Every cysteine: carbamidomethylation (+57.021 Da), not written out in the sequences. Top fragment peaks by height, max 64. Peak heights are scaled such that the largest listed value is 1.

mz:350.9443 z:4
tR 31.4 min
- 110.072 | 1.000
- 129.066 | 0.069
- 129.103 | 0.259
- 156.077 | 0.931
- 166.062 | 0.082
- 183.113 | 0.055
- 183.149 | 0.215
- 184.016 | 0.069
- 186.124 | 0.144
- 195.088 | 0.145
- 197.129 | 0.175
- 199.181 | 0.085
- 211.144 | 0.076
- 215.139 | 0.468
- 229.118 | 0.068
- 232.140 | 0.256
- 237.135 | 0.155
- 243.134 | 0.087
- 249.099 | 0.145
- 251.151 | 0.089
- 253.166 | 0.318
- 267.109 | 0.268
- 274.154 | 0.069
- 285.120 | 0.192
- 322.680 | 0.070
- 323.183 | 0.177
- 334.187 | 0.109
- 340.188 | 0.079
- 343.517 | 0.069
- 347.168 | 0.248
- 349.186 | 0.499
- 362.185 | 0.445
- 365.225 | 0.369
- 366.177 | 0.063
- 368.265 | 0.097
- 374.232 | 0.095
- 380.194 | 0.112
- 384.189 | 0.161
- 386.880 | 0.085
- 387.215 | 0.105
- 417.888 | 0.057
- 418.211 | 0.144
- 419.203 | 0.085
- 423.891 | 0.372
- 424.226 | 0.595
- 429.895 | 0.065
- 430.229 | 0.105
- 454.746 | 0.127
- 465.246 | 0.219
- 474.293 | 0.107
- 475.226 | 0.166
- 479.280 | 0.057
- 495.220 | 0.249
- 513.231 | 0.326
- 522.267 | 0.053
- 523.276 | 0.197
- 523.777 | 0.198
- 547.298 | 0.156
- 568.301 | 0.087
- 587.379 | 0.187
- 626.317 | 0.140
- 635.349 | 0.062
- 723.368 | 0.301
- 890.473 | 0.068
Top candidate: IELHGKPIEVEH
P(correct): 99%
Other possibilities: none
PTMs: none
Formula: C63H101N17O19
Precursor mass error: +1.5 ppm
Explained intensity: 58%
Bond coverage: 10 of 11
Source protein: Insulin-like growth factor 2 mRNA-binding protein 3 (IGF2BP3, O00425)
Measured neutral mass: 1399.748 Da
Ions assigned: 110.072 immonium H | 156.077 y1 | 183.149 int. PI-CO | 186.124 int. GK | 195.088 int. HG | 211.144 int. PI | 215.139 a2 | 229.118 int. EV | 243.134 b2 | 251.151 int. LH | 267.109 y2-H2O | 285.120 y2 | 323.183 int. HGK | 340.188 int. PIE | 349.186 y9^3+ | 362.185 y6^2+ | 366.177 y3-H2O | 380.194 int. ELH | 384.189 y3 | 386.880 y10^3+ | 387.215 y10^3+ isotope | 429.895 y11^3+ | 454.746 y8^2+ | 495.220 y4-H2O | 513.231 y4 | 523.276 y9^2+ | 523.777 y9^2+ isotope | 568.301 int. PIEVE | 626.317 y5 | 723.368 y6 | 890.473 y8-H2O

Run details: This one is from Homo sapiens. Fragmentation by HCD.